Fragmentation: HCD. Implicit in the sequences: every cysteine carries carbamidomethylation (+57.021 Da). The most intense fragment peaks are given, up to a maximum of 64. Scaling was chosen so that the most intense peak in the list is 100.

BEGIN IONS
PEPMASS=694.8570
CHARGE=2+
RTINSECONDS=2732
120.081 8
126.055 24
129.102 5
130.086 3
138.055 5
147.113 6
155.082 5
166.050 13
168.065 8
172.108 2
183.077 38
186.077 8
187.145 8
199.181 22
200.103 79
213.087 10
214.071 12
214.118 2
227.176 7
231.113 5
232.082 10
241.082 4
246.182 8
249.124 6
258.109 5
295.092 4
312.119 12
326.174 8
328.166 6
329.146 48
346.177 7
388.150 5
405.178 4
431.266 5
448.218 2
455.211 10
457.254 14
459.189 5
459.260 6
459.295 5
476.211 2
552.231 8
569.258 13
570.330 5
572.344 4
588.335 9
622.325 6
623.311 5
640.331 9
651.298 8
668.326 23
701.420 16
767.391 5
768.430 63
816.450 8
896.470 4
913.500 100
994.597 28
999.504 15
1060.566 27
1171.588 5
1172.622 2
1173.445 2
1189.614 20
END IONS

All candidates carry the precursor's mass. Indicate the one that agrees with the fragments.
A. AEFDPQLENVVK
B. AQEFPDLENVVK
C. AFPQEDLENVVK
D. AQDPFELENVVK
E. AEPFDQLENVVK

B.

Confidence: 0.99
Identified fragments: imm. F = 120.081, y1-H2O = 129.102, y1-NH3 = 130.086, y1 = 147.113, a2 = 172.108, b2-NH3 = 183.077, b2 = 200.103, int PD = 213.087, int NV = 214.118, y2 = 246.182, int QE = 258.109, b3-NH3 = 312.119, int PDL = 326.174, b3 = 329.146, int QEF = 405.178, a4 = 448.218, int PDLE = 455.211, y8²⁺ = 457.254, b4-NH3 = 459.189, y4 = 459.295, b4 = 476.211, int PDLEN = 569.258, y5-H2O = 570.330, y5 = 588.335, int PDLENV = 668.326, y6 = 701.420, y7 = 816.450, y8-NH3 = 896.470, y8 = 913.500, y9 = 1060.566, y10 = 1189.614